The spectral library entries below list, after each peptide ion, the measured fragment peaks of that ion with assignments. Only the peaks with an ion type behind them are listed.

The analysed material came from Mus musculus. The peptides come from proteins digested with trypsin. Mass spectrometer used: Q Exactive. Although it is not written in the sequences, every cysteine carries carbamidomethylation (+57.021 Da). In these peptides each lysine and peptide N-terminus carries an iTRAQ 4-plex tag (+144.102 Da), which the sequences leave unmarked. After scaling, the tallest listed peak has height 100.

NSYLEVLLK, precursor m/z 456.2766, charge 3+
102.06	9	immonium E
136.08	37	immonium Y
145.11	14	cleaved tag
259.15	11	b(1)
291.21	97	y(1)
346.18	19	b(2)
404.30	100	y(2)
481.25	30	a(3)
491.24	17	b(3)-H2O
509.25	62	b(3)
517.38	38	y(3)
594.34	11	a(4)
616.45	9	y(4)
622.33	45	b(4)
723.38	8	a(5)
751.38	63	b(5)
850.44	7	b(6)
Posterior probability: 0.99

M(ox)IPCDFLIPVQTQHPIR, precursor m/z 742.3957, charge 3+
110.07	18	immonium H
120.08	41	immonium F
145.11	14	cleaved tag
169.13	17	int PV-CO
175.12	24	y(1)
197.13	9	int PV
292.14	13	b(1)
325.19	9	int PVQ
373.12	13	int PCD
385.26	16	y(3)
405.23	28	b(2)
520.19	5	int PCDF
522.32	9	y(4)
538.30	6	y(9)++
691.35	8	int PVQTQH
713.34	12	b(5)-CH4SO
751.42	12	y(6)
777.34	43	b(5)
860.41	11	b(6)-CH4SO
862.45	6	y(14)++
879.48	20	y(7)
896.41	6	a(6)
924.41	28	b(6)
978.55	12	y(8)
1037.49	10	b(7)
1058.57	8	y(9)-NH3
1075.60	100	y(9)
Posterior probability: 0.99

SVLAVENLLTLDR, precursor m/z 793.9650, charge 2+
145.11	31	cleaved tag
158.09	12	y(1)-NH3
175.12	100	y(1)
204.14	17	a(1)
215.14	9	int LT
232.14	77	b(1)
244.09	9	int EN
303.21	24	a(2)
331.21	70	b(2)
343.16	8	int VEN
357.18	10	int ENL
416.30	21	a(3)
444.29	60	b(3)
504.28	9	y(4)
515.33	49	b(4)
614.40	8	b(5)
617.36	13	y(5)
743.44	11	b(6)
844.49	22	y(7)
857.49	8	b(7)
973.53	27	y(8)
1072.60	41	y(9)
1143.64	60	y(10)
1256.72	32	y(11)
1355.79	16	y(12)
Posterior probability: 0.99

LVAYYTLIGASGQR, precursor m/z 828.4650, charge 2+
136.08	32	immonium Y
145.11	61	cleaved tag
158.09	8	y(1)-NH3
175.12	46	y(1)
230.20	27	a(1)
258.19	69	b(1)
357.26	51	b(2)
360.20	11	y(3)
428.30	100	b(3)
430.20	9	y(4)-NH3
518.27	9	y(5)
558.26	12	y(6)-NH3
563.37	18	a(4)
575.29	37	y(6)
591.36	26	b(4)
688.37	26	y(7)
754.42	9	b(5)
801.46	25	y(8)
837.46	18	b(6)-H2O
902.51	48	y(9)
1065.57	68	y(10)
1228.63	38	y(11)
1299.67	55	y(12)
1398.74	40	y(13)
Posterior probability: 0.99